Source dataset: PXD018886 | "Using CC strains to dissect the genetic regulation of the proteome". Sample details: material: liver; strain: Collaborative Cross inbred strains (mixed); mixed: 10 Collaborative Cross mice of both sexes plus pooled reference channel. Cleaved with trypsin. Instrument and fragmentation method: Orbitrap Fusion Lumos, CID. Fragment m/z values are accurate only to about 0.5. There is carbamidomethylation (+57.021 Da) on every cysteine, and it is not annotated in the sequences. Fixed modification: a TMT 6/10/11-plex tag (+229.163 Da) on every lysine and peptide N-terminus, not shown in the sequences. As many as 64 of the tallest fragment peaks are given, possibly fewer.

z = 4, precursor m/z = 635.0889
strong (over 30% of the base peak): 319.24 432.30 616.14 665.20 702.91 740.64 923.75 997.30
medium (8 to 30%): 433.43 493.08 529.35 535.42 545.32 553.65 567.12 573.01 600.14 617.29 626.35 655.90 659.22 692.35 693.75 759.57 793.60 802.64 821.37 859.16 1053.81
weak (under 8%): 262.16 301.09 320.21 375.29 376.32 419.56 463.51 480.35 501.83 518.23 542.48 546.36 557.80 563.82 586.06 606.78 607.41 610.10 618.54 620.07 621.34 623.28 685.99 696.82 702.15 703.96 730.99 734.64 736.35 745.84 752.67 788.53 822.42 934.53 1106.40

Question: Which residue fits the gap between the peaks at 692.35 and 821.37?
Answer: A residue mass of 129.04, that of glutamate (E), matches the observed gap of 129.02.

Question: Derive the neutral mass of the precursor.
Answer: 2536.326 Da, which is the difference m/z − 1.00728 multiplied by 4.

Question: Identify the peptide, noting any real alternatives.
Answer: LHPEVHGPYQDTLEFLLGSR (confident)

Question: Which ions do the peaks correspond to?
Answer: [(262.16, "y2"), (301.09, "y3-H2O"), (319.24, "y3"), (432.30, "y4"), (433.43, "y4 isotope"), (480.35, "b2"), (535.42, "b12^3+"), (545.32, "y5"), (546.36, "y5 isotope"), (616.14, "b14^3+"), (665.20, "b15^3+"), (692.35, "y6"), (702.91, "b16^3+"), (740.64, "b17^3+"), (759.57, "b18^3+"), (793.60, "b12-H2O^2+"), (802.64, "b12^2+"), (821.37, "y7"), (822.42, "y7 isotope"), (859.16, "b13^2+"), (923.75, "b14^2+"), (934.53, "y8"), (997.30, "b15^2+"), (1053.81, "b16^2+")]

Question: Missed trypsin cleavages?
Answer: Zero missed sites.

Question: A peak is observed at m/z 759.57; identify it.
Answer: The ion b18^3+ accounts for m/z 759.57: the first 18 residues (LHPEVHGPYQDTLEFLLG), charge 3+.